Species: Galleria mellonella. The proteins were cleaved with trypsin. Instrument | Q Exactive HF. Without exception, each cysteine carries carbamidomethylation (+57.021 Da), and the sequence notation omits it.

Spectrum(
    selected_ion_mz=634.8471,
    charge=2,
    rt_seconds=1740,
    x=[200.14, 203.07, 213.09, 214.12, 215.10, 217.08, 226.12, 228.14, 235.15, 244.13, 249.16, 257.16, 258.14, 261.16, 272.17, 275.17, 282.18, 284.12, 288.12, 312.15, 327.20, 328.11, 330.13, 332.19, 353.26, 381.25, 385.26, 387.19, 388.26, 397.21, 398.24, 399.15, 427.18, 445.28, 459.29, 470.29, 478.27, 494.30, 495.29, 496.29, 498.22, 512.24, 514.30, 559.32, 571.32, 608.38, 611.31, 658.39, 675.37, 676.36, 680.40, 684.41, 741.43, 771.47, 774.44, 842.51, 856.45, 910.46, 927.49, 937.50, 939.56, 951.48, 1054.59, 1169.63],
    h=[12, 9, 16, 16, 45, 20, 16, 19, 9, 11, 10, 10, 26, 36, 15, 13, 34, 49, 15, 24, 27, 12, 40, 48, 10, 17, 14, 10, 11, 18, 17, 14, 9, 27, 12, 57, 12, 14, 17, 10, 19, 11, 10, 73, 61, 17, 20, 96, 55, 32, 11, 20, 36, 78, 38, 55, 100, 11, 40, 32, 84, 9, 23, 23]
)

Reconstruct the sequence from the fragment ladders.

The 2+ precursor ion, m/z 634.8471, has neutral mass 1267.680 Da.

y series, C-terminal residue first, counted from water plus a proton (19.018):
y2 261.16: +242.14 = possibly E + L/I, or K + N (order not shown)
y3 332.19: +71.03 = A
y4 445.28: +113.09 = L/I
y5 559.32: +114.04 = N
y6 658.39: +99.07 = V
y7 771.47: +113.08 = L/I
y8 842.51: +71.04 = A
y9 939.56: +97.05 = P
y10 1054.59: +115.03 = D
y11 1169.63: +115.04 = D
Last y -> MH+ (whole peptide): 99.06 = V

Take a proton (1.007) as the start and read the b series from the N-terminus:
b2 215.10: +214.09 = possibly D + V (order not shown)
b3 330.13: +115.03 = D
b4 427.18: +97.05 = P
b5 498.22: +71.04 = A
b6 611.31: +113.09 = L/I
b 937.50: +326.19 = unidentified residues
Subtracting water and the last b ion from MH+: 313.18 = unidentified residues

Partial sequence: VDDPALVNLA<242.14>. Mass does not tell L from I, so L stands for either.

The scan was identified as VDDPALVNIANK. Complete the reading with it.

- NK: calculated 242.138, observed 242.14
Its calculated mass is 1267.677 Da, and the precursor gives 1267.680.

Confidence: confident, 99%
Matched peaks:
NI-CO internal: 200.14
DP internal: 213.09
VN internal: 214.12
b2: 215.10
NI internal: 228.14
y2-NH3: 244.13
y2: 261.16
PAL internal: 282.18
DPA internal: 284.12
LVN internal: 327.20
DDP internal: 328.11
b3: 330.13
y3: 332.19
PALV internal: 381.25
DPAL internal: 397.21
ALVN internal: 398.24
DDPA internal: 399.15
b4: 427.18
y4: 445.28
y9++: 470.29
PALVN internal: 495.29
b5: 498.22
y5: 559.32
PALVNI internal: 608.38
b6: 611.31
y6: 658.39
y7: 771.47
y8: 842.51
b9: 937.50
y9: 939.56
y10: 1054.59
y11: 1169.63
Further peaks fit a co-eluting peptide: ESLYVSEAIQK (2+), giving b2 217.08, y2 275.17, y3 388.26, y4 459.29, y6 675.37, y7 774.44